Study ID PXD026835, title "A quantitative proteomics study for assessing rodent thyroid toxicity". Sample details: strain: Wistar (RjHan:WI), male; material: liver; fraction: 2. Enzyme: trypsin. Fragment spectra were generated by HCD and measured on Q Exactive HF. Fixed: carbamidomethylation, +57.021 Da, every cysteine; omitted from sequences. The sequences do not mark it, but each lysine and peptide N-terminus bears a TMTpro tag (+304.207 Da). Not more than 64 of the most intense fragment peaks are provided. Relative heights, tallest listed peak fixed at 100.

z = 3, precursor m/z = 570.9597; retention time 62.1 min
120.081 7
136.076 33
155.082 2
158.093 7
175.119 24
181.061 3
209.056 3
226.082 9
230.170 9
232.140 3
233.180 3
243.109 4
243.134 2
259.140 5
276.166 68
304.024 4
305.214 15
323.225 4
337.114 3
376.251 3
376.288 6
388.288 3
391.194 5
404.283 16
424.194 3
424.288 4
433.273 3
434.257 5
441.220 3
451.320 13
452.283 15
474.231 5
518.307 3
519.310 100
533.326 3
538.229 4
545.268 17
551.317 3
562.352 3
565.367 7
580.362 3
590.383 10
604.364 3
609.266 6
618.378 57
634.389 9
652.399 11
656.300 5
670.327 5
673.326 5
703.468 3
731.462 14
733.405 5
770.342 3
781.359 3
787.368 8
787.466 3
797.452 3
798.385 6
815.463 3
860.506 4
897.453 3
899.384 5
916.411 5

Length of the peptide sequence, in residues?
It has 12 residues.

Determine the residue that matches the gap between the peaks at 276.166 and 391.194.
The residue matching the gap of 115.028 is aspartate (D), residue mass 115.027.

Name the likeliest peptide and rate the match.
{"VDVLENQAM(ox)DTR": "secure"}

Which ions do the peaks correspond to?
158.093 is y1-NH3, 175.119 is y1, 243.109 is int(NQ), 243.134 is int(LE), 259.140 is y2-NH3, 276.166 is y2, 305.214 is cleaved tag, 376.288 is a1, 391.194 is y3, 404.283 is b1, 474.231 is y4-CH4SO, 519.310 is b2, 538.229 is y4, 545.268 is y5-CH4SO, 590.383 is a3, 609.266 is y5, 618.378 is b3, 673.326 is y6-CH4SO, 703.468 is a4, 731.462 is b4, 787.368 is y7-CH4SO, 860.506 is b5, 916.411 is y8-CH4SO

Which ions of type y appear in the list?
y1, y2, y3, y4 and y5.

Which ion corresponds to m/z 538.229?
m/z 538.229 corresponds to y4, i.e. the last 4 residues (MDTR), charge 1+.

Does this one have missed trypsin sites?
No.

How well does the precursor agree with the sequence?
-0.4 ppm, based on a calculated m/z of 570.9599.